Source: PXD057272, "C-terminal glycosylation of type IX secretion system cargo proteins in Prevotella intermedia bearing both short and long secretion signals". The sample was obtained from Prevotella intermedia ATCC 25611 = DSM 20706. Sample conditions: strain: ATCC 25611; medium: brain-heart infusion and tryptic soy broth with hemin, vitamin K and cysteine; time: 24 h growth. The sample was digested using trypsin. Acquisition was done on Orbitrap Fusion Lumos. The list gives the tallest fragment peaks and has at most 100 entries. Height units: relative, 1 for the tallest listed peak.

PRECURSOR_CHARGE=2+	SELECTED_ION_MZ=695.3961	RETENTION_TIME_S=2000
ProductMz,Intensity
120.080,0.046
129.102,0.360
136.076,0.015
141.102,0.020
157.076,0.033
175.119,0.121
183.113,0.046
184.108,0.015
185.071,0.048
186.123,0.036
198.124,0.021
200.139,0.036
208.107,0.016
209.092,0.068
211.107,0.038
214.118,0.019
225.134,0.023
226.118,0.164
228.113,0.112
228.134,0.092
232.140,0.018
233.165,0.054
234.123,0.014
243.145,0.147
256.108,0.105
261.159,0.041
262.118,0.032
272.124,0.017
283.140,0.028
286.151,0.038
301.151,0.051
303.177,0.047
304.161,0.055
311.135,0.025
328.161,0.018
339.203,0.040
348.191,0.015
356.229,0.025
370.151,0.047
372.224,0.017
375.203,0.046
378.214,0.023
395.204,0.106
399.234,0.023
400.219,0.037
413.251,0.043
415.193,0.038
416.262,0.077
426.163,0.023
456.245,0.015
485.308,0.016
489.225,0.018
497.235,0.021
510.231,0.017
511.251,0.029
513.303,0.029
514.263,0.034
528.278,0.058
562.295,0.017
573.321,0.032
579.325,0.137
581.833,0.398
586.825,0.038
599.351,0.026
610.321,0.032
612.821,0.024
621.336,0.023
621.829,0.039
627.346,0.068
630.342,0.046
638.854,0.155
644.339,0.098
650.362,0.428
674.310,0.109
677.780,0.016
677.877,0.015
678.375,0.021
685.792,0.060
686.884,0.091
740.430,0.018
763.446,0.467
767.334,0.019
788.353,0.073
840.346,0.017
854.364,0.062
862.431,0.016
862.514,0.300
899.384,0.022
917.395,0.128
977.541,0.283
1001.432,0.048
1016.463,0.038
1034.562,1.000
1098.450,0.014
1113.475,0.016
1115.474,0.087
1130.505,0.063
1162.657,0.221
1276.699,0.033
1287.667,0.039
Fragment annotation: y1 +R 175.119, y2 +Q 303.177, y3 +I 416.262, y4 +Y 579.325, y5 +A 650.362, y6 +I 763.446, y7 +V 862.514, y8 +D 977.541, y9 +G 1034.562, y10 +K 1162.657, y10(2+) 581.833, y11 +N 1276.699, y11(2+) 638.854, b2 +IN 228.134, b3 +K 356.229, b4 +G 413.251, b5 +D 528.278, b6 +V 627.346, b7 +I 740.430, y2-NH3 286.151, y3-NH3 399.234, y4-NH3 562.295, y10-NH3(2+) 573.321, y11-NH3(2+) 630.342, b2-NH3 211.107, b3-NH3 339.203, b5-NH3 511.251, b6-NH3 610.321, a2 200.139, a6 599.351, precursor-NH3(2+) 686.884, internal KG 186.123, internal NK 243.145, internal GDV 272.124, internal KGD 301.151, internal IAY 348.191, internal KGDV 400.219, internal NKGD 415.193, imm(Y) 136.076
Likeliest peptide: INKGDVIAYIQR [very strong]
Formula: C62H104N18O18
Monoisotopic mass: 1388.7776 Da
Share of listed intensity explained: 62%
Cleavages seen: 11 of 11
Measured neutral mass: 1388.778 Da
Likely interfering peptide: LFNVENPSADER, charge 2, m/z 695.83; its peaks: b2 261.159, y2 304.161, b3 375.203, y6 674.310, y7 788.353, y8 917.395, y9 1016.463, y10 1130.505